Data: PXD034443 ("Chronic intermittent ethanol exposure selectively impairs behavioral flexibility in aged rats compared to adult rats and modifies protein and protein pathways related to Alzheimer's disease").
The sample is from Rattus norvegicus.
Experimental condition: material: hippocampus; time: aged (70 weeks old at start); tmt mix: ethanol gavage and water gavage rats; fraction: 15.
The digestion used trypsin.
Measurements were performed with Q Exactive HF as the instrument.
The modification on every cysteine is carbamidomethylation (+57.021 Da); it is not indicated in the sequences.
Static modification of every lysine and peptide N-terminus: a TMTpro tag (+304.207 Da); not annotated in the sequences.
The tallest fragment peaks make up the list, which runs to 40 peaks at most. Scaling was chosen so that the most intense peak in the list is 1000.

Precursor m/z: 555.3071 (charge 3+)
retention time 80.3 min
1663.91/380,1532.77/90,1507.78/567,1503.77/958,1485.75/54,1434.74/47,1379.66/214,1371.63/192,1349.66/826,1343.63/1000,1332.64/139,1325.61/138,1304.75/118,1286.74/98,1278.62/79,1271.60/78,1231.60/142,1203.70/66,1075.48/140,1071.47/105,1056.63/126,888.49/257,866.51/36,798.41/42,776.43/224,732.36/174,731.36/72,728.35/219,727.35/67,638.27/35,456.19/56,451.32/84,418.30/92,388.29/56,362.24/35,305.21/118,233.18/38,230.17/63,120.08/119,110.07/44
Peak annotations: -
Interpretation: not identified
Measured neutral mass: 1662.899 Da